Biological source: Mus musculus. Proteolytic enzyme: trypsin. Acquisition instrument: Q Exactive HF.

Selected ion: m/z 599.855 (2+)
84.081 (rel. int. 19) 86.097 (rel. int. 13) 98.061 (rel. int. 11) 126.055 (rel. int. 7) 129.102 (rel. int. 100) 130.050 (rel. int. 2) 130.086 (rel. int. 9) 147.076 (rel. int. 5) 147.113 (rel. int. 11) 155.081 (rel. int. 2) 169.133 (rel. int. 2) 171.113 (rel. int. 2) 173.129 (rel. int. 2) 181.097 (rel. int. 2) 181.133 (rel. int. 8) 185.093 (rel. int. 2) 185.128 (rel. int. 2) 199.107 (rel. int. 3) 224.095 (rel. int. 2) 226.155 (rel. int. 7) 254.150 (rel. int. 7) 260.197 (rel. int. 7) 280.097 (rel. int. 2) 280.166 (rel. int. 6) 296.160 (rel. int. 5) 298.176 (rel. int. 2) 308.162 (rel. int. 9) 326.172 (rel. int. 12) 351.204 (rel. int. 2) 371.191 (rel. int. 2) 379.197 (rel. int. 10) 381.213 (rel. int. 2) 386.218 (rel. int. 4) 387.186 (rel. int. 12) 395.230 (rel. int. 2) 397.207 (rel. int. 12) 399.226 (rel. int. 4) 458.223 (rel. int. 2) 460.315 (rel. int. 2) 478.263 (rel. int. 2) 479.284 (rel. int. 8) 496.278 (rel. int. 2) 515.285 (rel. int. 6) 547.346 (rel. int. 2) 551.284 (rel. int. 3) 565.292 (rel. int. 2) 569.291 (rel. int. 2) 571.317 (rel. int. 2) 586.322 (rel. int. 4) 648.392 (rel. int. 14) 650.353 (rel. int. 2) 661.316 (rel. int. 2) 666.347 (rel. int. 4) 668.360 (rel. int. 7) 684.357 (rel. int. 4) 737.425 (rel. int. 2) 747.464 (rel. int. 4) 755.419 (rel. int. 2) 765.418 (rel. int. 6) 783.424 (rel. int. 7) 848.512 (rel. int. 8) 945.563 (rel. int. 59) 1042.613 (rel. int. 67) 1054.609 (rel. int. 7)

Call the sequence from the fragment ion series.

With m/z 599.855 and charge 2+, the precursor has a neutral mass of 1197.695 Da.

y fragments, read from the C-terminus, starting with one water and one proton (19.018):
y1 147.113: +128.095 = K
y2 260.197: +113.084 = L/I
y4 460.315: +200.118 = a gap that may be L/I + S, or T + V (this step gives no order)
y5 547.346: +87.031 = S
y6 648.392: +101.046 = T
y7 747.464: +99.072 = V
y8 848.512: +101.048 = T
y9 945.563: +97.051 = P
y10 1042.613: +97.050 = P
Spacing between the final y ion and MH+: 156.09 = V with the terminal +57.02

In the b series, reading runs from the N-terminus and begins at a proton (1.007):
b2 254.150: +253.143 = a gap that may be P + R (this step gives no order)
b3 351.204: +97.054 = P

From these steps alone: (cam)-VPPTVTS[200.118]LK. Mass does not tell L from I, so L stands for either.

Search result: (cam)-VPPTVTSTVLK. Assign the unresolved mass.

200.118: TV, 200.116 by calculation
The peptide's calculated mass is 1197.697 Da.

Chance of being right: 90%
Fragment ions:
m/z 129.102: a1
m/z 1042.613: y10
m/z 945.563: y9
m/z 84.081: Imm-K-NH3
m/z 648.392: y6
m/z 86.097: Imm-L/I
m/z 147.113: y1
m/z 130.086: y1-NH3
m/z 848.512: y8
m/z 260.197: y2
m/z 226.155: a2
m/z 254.150: b2
m/z 280.166: int(PTV-H2O)
m/z 296.160: int(PPT)
m/z 747.464: y7
m/z 399.226: int(PTVT)
m/z 199.107: int(PT)
m/z 547.346: y5
m/z 298.176: int(PTV)
m/z 395.230: int(PPTV)
m/z 351.204: b3
m/z 460.315: y4
m/z 171.113: int(PT-CO)
m/z 496.278: int(PPTVT)
m/z 181.097: int(PT-H2O)